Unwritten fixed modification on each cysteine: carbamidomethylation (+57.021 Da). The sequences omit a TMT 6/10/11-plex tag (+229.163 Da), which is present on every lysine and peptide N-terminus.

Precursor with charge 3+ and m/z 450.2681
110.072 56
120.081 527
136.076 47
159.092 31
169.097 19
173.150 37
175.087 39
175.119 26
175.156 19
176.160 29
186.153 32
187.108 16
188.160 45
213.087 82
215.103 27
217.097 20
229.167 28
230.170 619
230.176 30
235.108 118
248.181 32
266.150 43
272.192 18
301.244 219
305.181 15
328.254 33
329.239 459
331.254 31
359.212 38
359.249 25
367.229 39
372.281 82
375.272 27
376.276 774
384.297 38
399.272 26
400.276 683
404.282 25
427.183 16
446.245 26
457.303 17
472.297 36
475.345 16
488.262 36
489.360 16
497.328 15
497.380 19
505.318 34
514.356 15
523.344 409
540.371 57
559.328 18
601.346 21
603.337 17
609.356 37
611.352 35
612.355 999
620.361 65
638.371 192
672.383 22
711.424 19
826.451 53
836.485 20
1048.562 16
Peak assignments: {"376.276": "y1 +K", "523.344": "y2 +F", "638.371": "y3 +D", "329.239": "b1 +V", "400.276": "b2 +A", "497.328": "b3 +P", "612.355": "b4 +D", "711.424": "b5 +V", "826.451": "b6 +D", "359.249": "y1-NH3", "620.361": "y3-H2O", "301.244": "a1", "372.281": "a2", "169.097": "internal AP", "187.108": "internal DV-CO", "213.087": "internal PD", "215.103": "internal DV", "427.183": "internal PDVD", "120.081": "imm F", "230.170": "whole tag"}
Best match: VAPDVDFK
Conf.: very strong, 99%
Calculated monoisotopic mass: 1347.7804 Da; Share of listed intensity explained: 79%; Cleavages seen: 7 of 7; Species: Homo sapiens; Precursor neutral mass: 1347.782 Da

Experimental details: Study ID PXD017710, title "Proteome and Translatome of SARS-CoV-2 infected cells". The biological source of the sample is Homo sapiens. Sample conditions: run type: fraction series; material: cells; fraction: 4. Digestion was done with trypsin. Note that the data were acquired on Q Exactive HF with HCD fragmentation.